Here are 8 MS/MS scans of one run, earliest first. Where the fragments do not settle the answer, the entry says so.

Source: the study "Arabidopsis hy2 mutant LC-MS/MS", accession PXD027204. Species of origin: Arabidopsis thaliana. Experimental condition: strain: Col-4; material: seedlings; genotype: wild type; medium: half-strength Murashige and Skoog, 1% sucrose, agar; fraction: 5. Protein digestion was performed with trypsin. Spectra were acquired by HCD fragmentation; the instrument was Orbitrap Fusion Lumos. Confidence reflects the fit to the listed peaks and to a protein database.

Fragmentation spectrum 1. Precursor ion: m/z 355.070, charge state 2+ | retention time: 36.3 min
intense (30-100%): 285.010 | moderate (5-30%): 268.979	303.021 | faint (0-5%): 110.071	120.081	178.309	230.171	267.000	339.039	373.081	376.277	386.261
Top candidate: unassigned

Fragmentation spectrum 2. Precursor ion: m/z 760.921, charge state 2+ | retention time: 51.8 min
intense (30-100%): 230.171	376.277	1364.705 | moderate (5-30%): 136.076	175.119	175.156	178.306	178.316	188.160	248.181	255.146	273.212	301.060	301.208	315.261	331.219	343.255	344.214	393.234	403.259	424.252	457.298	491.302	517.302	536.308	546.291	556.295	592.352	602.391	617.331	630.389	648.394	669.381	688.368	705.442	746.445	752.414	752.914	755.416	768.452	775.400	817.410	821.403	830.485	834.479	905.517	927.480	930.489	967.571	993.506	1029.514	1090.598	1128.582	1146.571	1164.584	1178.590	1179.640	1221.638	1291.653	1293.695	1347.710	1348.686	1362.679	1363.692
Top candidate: (+229.16)-INASC(+57.02)PLC(+57.02)K(+229.16) (good)
Assignments:
| m/z | ion |
|---|---|
| 376.277 | y1 |
| 536.308 | y2 |
| 746.445 | y4 |
| 993.506 | y6 |
| 1178.590 | y8 |
| 343.255 | b1 |
| 457.298 | b2 |
| 775.400 | b5 |
| 315.261 | a1 |
| 752.414 | p-NH3++ |
| 230.171 | tag ion |
| 752.914 | p-NH3++ M+1 |

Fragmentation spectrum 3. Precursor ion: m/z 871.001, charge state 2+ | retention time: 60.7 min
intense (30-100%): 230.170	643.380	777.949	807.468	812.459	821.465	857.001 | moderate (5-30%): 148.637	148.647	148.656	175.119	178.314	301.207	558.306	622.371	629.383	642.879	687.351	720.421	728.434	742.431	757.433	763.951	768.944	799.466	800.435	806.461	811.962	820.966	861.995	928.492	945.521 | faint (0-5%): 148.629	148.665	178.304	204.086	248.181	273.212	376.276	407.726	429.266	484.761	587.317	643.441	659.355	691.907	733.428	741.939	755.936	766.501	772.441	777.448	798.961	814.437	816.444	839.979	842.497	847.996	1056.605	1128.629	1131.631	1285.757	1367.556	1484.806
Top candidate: unidentified

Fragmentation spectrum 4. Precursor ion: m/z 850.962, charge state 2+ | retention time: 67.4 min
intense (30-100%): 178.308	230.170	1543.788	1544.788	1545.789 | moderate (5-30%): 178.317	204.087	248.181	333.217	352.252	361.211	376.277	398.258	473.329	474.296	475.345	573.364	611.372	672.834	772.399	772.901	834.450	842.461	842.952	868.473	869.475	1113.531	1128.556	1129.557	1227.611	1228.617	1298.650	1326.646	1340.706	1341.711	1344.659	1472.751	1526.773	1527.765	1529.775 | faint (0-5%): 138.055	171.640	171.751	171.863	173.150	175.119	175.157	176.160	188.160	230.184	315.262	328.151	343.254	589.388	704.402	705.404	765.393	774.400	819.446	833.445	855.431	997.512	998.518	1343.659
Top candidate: (+229.16)-MIVMLQPYGYTR (tentative)
Assignments:
| m/z | ion |
|---|---|
| 175.119 | y1 |
| 997.512 | y8 |
| 1128.556 | y9 |
| 1227.611 | y10 |
| 1340.706 | y11 |
| 361.211 | b1 |
| 474.296 | b2 |
| 573.364 | b3 |
| 704.402 | b4 |
| 333.217 | a1 |
| 230.170 | tag ion |
| 998.518 | y8 M+1 |

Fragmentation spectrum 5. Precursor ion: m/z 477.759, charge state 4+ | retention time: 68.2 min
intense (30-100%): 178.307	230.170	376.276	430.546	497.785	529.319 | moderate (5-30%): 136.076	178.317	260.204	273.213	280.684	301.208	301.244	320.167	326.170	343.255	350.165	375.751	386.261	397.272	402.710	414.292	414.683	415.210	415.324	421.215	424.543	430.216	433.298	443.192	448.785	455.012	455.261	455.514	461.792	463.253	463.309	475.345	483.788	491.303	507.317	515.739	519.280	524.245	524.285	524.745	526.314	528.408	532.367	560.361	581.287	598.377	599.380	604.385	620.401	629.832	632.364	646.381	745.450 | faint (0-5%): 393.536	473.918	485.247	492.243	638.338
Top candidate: unknown

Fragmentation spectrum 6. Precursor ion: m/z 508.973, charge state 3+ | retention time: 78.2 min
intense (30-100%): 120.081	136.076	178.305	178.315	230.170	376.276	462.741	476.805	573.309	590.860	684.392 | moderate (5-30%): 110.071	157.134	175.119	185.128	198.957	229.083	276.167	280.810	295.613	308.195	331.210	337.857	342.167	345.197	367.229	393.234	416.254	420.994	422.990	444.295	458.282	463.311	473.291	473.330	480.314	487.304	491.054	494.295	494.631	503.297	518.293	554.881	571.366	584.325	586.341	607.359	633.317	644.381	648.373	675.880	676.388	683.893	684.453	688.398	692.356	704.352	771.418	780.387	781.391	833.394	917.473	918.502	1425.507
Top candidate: no confident match

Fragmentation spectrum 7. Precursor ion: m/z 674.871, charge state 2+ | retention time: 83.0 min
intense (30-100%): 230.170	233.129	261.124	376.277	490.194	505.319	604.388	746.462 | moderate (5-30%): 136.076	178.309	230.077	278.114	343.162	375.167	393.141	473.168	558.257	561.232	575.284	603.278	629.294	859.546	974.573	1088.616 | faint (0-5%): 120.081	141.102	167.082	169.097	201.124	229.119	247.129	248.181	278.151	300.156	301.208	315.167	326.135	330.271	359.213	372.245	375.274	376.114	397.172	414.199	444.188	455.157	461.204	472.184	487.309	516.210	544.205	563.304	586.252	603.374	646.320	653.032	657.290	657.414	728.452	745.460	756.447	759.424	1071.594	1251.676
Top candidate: no reliable match

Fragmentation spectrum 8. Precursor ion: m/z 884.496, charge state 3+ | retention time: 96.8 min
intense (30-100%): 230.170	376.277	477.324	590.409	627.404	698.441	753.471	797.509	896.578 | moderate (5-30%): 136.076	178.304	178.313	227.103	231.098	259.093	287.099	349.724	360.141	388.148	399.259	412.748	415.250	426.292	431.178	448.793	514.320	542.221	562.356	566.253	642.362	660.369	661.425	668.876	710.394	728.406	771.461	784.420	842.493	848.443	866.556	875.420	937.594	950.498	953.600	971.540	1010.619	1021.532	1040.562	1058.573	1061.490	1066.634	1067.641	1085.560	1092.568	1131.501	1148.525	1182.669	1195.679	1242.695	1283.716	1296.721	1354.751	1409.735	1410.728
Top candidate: unidentified
Some peaks fit a peptide that may have been co-isolated: (+229.16)-GQVLAVVGGGDTATEEALYLTK(+229.16), charge 3, m/z 884.17; its peaks: y1 376.277, b2 415.250, y2 477.324, b3 514.320, y3 590.409, b4 627.404, b5 698.441, y4 753.471, b6 797.509, y5 866.556, b7 896.578, y6 937.594, b8 953.600, b9 1010.619, y7 1066.634, b10 1067.641, b11 1182.669, y8 1195.679, b12 1283.716, y9 1296.721, b13 1354.751